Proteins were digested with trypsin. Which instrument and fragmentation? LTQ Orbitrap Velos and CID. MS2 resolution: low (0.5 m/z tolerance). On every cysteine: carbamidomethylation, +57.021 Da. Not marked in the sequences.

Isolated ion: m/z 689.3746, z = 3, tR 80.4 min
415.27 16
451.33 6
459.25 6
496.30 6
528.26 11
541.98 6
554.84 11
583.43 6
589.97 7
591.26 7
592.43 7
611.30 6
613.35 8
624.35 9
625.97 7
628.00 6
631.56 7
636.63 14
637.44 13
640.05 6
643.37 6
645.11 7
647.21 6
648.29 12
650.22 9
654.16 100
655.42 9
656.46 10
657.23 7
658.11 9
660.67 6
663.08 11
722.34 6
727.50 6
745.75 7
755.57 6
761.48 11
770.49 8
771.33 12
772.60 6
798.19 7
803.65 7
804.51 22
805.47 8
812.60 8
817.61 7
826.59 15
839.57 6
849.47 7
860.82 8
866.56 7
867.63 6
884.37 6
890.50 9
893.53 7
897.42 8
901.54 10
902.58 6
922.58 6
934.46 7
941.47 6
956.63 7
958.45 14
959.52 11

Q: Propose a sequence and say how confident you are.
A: K(+8.01)K(+8.01)GEPGPPDADGPLYLPYK(+8.01)
Assignment confidence: 99%
Could also be: none

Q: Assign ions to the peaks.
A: 804.51 [y6], 415.27 [y3], 826.59 [b16 2+], 958.45 [y8], 554.84 [b11 2+], 901.54 [y7], 805.47 [y6 M+1], 897.42 [y17 2+], 613.35 [b6], 727.50 [y13 2+], 902.58 [y7 M+1], 922.58 [b9]

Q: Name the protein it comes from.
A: Ribosome-binding protein 1 (RRBP1, Q9P2E9), residues 633 to 651.

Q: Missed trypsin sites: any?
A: Missed cleavages: none.

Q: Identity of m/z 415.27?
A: The identity of the m/z 415.27 peak is y3: the last 3 residues (PYK), charge 1+.

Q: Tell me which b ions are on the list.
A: b6, b9, b11 and b16.